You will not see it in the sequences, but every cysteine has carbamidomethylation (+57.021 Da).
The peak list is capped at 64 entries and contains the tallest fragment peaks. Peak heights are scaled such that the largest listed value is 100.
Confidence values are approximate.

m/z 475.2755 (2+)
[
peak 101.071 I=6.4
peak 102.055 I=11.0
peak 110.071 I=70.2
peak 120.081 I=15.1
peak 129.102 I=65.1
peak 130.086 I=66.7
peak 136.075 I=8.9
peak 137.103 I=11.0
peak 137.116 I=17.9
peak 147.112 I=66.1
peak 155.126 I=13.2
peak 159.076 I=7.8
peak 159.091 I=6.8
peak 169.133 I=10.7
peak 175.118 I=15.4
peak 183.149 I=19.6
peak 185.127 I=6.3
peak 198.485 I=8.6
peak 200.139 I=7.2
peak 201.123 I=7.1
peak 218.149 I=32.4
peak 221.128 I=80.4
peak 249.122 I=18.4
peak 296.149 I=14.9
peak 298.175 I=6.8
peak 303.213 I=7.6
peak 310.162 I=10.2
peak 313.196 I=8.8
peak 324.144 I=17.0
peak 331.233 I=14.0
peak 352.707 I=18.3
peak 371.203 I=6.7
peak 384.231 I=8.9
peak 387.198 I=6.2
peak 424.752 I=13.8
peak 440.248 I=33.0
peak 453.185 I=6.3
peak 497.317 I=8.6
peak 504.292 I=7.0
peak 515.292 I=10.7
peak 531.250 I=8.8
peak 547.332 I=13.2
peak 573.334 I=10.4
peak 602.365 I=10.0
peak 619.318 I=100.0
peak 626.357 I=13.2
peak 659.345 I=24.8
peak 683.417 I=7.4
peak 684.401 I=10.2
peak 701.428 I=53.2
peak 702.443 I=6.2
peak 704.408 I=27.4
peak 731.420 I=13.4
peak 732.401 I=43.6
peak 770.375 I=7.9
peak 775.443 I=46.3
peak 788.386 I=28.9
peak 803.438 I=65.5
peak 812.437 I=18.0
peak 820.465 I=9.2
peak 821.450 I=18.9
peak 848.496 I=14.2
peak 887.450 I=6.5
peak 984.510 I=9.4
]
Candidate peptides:
- TFVRDIAK - 99%
Modifications: none; Calculated monoisotopic mass: 948.5393 Da; Backbone bonds with an ion: 7 of 7; Protein: TBC1 domain family member 24 (TBC1D24, Q9ULP9); Position in protein: 271-278; Taxon: Homo sapiens; Neutral mass: 948.536 Da; Order not fixed by the main ion series: none
Fragment ions: 120.081: immonium F, 129.102: y1-H2O+, 130.086: y1-NH3+, 147.112: y1+, 185.127: internal IA, 200.139: y2-H2O+, 201.123: y2-NH3+, 218.149: y2+, 221.128: a2+, 249.122: b2+, 310.162: b5++, 331.233: y3+, 371.203: internal VRD, 424.752: y7++, 504.292: b4+, 602.365: y5+, 619.318: b5+, 683.417: y6-H2O+, 684.401: y6-NH3+, 701.428: y6+, 704.408: a6+, 732.401: b6+, 775.443: a7+, 803.438: b7+, 848.496: y7+

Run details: The sample was prepared from Homo sapiens. The sample: strain: HEK293; material: cells; extract: total proteome; method: SILAC labelling; fraction: 09. The digesting enzyme was trypsin. Fragmentation was done with HCD.